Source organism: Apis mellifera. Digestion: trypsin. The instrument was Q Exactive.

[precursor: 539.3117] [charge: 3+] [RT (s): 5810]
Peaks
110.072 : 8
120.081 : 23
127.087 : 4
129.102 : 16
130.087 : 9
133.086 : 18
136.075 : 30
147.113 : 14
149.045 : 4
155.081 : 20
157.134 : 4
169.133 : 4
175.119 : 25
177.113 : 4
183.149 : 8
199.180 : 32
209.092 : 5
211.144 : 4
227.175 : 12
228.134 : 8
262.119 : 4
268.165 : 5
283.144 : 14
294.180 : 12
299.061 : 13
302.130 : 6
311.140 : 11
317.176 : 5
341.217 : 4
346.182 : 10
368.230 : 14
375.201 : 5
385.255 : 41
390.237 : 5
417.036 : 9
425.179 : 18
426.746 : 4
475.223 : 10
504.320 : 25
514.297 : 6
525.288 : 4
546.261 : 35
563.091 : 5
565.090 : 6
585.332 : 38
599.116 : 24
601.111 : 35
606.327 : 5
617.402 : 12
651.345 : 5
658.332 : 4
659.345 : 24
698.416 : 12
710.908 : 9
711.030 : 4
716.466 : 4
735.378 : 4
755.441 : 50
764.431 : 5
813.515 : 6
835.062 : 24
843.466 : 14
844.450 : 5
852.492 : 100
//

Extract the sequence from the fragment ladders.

Given a precursor m/z of 539.3117 and a charge of 3+, the neutral mass equals 1614.913 Da.

y ladder from the C-terminus, baseline water + proton = 19.018:
y1 175.119: +156.101 = R
y3 385.255: +210.136 = a gap (could be L/I + P, in either order)
y4 514.297: +129.042 = E
y5 585.332: +71.035 = A
y6 698.416: +113.084 = L/I
y7 755.441: +57.025 = G
y8 852.492: +97.051 = P
Step from the final y ion to the whole peptide (MH+): 763.43 = a gap, left open

b series from the N-terminal end, starting value H+ (1.007):
b2 227.175: +226.168 = maybe L/I + L/I
b3 390.237: +163.062 = Y
b5 651.345: +261.108 = a gap (could be F + N, in either order)
b6 764.431: +113.086 = L/I

Together the steps give [226.168 Da]Y[261.108 Da]LPGLAE[210.136 Da]R, with each open stretch written as its mass. Mass does not tell L from I, so L stands for either.

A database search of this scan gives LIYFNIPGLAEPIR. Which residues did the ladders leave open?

LI accounts for the 226.168 gap (calc. 226.168).
FN accounts for the 261.108 gap (calc. 261.111).
PI accounts for the 210.136 gap (calc. 210.137).
The whole peptide comes to 1614.913 Da, against 1614.913 measured.

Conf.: confident
Ions assigned: 120.081 = imm F, 127.087 = int. PG-CO, 136.075 = imm Y, 155.081 = int. PG, 175.119 = y1, 183.149 = int. IP-CO, 199.180 = a2, 211.144 = int. IP, 227.175 = b2, 228.134 = int. NI, 262.119 = int. FN, 268.165 = int. IPG, 283.144 = int. YF-CO, 311.140 = int. YF, 368.230 = y3-NH3, 375.201 = int. FNI, 385.255 = y3, 390.237 = b3, 425.179 = int. YFN, 426.746 = y8 2+, 514.297 = y4, 585.332 = y5, 651.345 = b5, 698.416 = y6, 755.441 = y7, 764.431 = b6, 843.466 = b7-H2O, 844.450 = b7-NH3, 852.492 = y8